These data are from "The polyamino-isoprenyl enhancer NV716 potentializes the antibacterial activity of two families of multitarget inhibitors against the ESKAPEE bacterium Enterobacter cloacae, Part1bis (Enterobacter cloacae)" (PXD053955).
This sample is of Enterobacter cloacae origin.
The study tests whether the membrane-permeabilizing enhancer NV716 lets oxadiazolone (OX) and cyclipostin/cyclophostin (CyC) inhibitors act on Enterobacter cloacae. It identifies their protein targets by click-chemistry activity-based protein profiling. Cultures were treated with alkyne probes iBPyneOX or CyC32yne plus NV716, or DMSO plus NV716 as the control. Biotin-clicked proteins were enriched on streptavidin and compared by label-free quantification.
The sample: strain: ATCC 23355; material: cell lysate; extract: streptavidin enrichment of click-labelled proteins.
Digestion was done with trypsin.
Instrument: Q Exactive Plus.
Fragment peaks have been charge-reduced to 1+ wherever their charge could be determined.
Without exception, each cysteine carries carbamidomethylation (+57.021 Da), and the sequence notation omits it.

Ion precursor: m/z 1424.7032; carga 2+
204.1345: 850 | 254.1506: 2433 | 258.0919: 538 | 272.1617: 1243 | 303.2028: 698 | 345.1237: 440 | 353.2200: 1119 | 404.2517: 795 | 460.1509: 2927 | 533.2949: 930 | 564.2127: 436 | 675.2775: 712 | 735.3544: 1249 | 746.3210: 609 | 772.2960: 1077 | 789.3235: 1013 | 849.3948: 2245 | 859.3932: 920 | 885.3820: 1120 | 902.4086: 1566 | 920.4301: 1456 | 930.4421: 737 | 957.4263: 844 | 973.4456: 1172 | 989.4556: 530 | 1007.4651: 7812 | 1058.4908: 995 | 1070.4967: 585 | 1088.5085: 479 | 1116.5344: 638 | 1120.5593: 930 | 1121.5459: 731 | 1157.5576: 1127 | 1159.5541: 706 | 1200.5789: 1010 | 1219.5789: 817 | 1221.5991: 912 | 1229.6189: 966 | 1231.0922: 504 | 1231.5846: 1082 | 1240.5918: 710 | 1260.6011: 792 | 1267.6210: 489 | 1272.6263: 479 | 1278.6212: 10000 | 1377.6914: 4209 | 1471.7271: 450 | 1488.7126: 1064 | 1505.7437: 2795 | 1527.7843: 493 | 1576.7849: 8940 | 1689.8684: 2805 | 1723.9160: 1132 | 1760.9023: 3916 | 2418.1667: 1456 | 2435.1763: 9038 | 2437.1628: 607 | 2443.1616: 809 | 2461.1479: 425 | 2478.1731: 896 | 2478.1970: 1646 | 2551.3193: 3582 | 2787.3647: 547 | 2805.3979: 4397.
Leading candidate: ALSVPCSDSK(carb)AIAQVGTISANSDETVGK
ID confidence: probable, 90%
Alternatives: none close
Mods: carbamylation on K10
Elemental formula: C117H198N34O46S
Precursor error: -0.1 ppm
Matched intensity: 62%
Order not fixed by the main ion series: A1-S3, P5-K10, S22-D23, G27-K28
Peaks accounted for: 204.1345 -> y2 +GK, 303.2028 -> y3 +V, 404.2517 -> y4 +T, 533.2949 -> y5 +E, 735.3544 -> y7 +SD, 849.3948 -> y8 +N, 920.4301 -> y9 +A, 1007.4651 -> y10 +S, 1120.5593 -> y11 +I, 1221.5991 -> y12 +T, 1278.6212 -> y13 +G, 1377.6914 -> y14 +V, 1505.7437 -> y15 +Q, 1576.7849 -> y16 +A, 1689.8684 -> y17 +I, 1760.9023 -> y18 +A, 2478.1731 -> y24, 272.1617 -> b3 +ALS, 1088.5085 -> b10, 1159.5541 -> b11 +A, 1272.6263 -> b12 +I, 1471.7271 -> b14 +AQ, 989.4556 -> y10-H2O, 1260.6011 -> y13-H2O, 1488.7126 -> y15-NH3, 2461.1479 -> y24-NH3, 1231.0922 -> y24-NH3++, 254.1506 -> b3-H2O, 353.2200 -> b4-H2O, 1070.4967 -> b10-H2O, 258.0919 -> internal PC, 345.1237 -> internal PCS, 460.1509 -> internal PCSD, 1231.5846 -> y24-NH3++ isotope